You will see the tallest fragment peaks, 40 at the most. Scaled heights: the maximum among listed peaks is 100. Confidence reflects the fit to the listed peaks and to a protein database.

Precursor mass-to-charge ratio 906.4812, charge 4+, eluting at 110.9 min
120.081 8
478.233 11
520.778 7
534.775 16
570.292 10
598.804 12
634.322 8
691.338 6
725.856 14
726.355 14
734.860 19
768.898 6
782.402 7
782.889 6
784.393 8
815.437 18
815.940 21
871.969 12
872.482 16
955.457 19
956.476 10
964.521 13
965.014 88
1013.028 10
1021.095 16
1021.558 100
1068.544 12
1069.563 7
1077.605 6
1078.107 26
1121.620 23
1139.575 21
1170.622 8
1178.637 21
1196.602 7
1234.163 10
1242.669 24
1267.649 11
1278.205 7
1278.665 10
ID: TNDRPSIGNLAGANSLLN[+0.9840]ALPEEVIQQTFNLRR (40%); alternatively TNDRPSIGNLAGANSLLNALPEEVIQQTFN[+0.9840]LRR (20%); alternatively TNDRPSIGNLAGANSLLNALPEEVIQ[+0.9840]QTFNLRR (10%); alternatively TNDRPSIGNLAGANSLLNALPEEVIQQ[+0.9840]TFNLRR (10%); alternatively something else (20%)
Too few site-determining ions to place the modification firmly.
Annotation under the best match:
  1021.558 y17 2+
  965.014 y16 2+
  1078.107 y18 2+
  1242.669 y22 2+
  1121.620 y19 2+
  1178.637 y20 2+
  1139.575 b11
  815.940 y13 2+ isotope
  734.860 b15 2+
  955.457 b9
  815.437 y13 2+
  534.775 b10 2+
  726.355 b15-NH3 2+
  725.856 b15-H2O 2+
  1068.544 b10
  871.969 y14 2+
  598.804 b12 2+
  1267.649 b13
  478.233 b9 2+
  1013.028 y17-NH3 2+
  1234.163 y22-NH3 2+
  570.292 b11 2+
  120.081 F immonium
  784.393 b7
  634.322 b13 2+
  1196.602 b12
  782.402 b16-H2O 2+
  691.338 b14 2+
  782.889 b16-NH3 2+

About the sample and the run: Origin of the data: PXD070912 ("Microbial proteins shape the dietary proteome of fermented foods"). Conditions of this sample: material: tempeh; extract: SDS lysate, S-Trap tryptic peptides. Digestion: trypsin. How were the spectra acquired? On Orbitrap Exploris 480, using HCD.